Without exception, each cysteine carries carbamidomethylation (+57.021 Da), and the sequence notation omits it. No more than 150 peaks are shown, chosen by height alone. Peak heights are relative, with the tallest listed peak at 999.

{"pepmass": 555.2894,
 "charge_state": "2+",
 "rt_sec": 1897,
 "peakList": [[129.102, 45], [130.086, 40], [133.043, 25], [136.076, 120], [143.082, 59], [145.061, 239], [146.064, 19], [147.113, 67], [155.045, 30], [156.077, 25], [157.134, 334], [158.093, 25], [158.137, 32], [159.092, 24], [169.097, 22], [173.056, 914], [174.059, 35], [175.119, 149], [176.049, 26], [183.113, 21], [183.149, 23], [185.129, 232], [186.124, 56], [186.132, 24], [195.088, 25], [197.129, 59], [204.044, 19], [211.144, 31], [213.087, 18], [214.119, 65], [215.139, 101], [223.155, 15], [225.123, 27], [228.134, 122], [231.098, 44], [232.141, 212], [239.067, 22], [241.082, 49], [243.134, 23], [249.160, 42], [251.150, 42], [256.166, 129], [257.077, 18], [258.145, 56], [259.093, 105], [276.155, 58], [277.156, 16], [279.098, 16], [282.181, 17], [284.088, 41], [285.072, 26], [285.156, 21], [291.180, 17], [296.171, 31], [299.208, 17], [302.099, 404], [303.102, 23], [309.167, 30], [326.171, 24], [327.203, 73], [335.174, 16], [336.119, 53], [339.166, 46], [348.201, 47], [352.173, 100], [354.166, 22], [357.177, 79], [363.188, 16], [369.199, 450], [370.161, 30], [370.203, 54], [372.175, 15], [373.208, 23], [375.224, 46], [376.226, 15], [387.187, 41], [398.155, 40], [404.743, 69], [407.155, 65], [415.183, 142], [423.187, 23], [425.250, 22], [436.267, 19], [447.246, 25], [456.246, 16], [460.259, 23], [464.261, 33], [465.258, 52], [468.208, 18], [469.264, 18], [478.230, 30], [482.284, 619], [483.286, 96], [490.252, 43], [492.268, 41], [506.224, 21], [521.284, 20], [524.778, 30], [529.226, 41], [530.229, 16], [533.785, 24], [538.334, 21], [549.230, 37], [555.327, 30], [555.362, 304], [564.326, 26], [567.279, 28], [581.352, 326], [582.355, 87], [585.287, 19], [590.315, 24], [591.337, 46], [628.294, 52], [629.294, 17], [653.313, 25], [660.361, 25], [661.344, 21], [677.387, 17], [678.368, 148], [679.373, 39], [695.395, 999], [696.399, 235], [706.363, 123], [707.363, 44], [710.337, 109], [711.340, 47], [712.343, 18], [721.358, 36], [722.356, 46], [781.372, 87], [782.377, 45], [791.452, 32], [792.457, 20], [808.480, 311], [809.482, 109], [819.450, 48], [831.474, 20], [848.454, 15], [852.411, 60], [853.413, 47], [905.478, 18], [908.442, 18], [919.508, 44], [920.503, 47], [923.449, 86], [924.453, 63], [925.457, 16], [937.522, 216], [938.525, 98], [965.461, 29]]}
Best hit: (carb)-EEINVLHGR (secure)
Modified residues: carbamylation on the N-terminus; Monoisotopic mass: 1108.5625 Da; Precursor mass error: +1.6 ppm; Bonds covered: 8 of 8; From protein: Fibroleukin (FGL2, Q14314); Position in protein: 149-157; Protein's organism: Homo sapiens; Residues whose order the peaks leave open: none
Assignments:
m/z 695.395: y6
m/z 173.056: b1
m/z 482.284: y4
m/z 369.199: y3
m/z 302.099: b2
m/z 581.352: y5
m/z 808.480: y7
m/z 145.061: a1
m/z 696.399: y6 isotope
m/z 937.522: y8
m/z 232.141: y2
m/z 175.119: y1
m/z 678.368: y6-NH3
m/z 415.183: b3
m/z 228.134: IN internal
m/z 809.482: y7 isotope
m/z 215.139: EI-CO internal
m/z 352.173: y3-NH3
m/z 938.525: y8 isotope
m/z 483.286: y4 isotope
m/z 582.355: y5 isotope
m/z 357.177: EIN internal
m/z 327.203: INV internal
m/z 404.743: y7(2+)
m/z 214.119: NV internal
m/z 186.124: NV-CO internal
m/z 370.203: y3 isotope
m/z 628.294: b5
m/z 465.258: y4-NH3
m/z 920.503: y8-NH3
m/z 348.201: y6(2+)
m/z 339.166: EIN-H2O internal
m/z 919.508: y8-H2O
m/z 251.150: LH internal
m/z 387.187: a3
m/z 284.088: b2-H2O
m/z 529.226: b4
m/z 679.373: y6-NH3 isotope
m/z 174.059: b1 isotope
m/z 464.261: NVLH internal
m/z 791.452: y7-NH3
m/z 225.123: EI-H2O internal
m/z 564.326: y5-NH3
m/z 195.088: HG internal
m/z 158.093: y1-NH3
m/z 243.134: EI internal
m/z 303.102: b2 isotope
m/z 460.259: y8-H2O(2+)
m/z 792.457: y7-NH3 isotope
m/z 146.064: a1 isotope
m/z 469.264: y8(2+)
m/z 291.180: y5(2+)
m/z 629.294: b5 isotope
m/z 456.246: EINV internal
m/z 530.229: b4 isotope
m/z 223.155: LH-CO internal

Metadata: Sample origin: Homo sapiens. Experimental condition: clinical group: histologically normal; time: adult; material: monocytes; extract: basic reversed-phase peptide fractionation; method: basic reversed-phase fractionation, LTQ Orbitrap Elite; fraction: 23. Proteolytic enzyme: trypsin. Fragment ions were generated by HCD.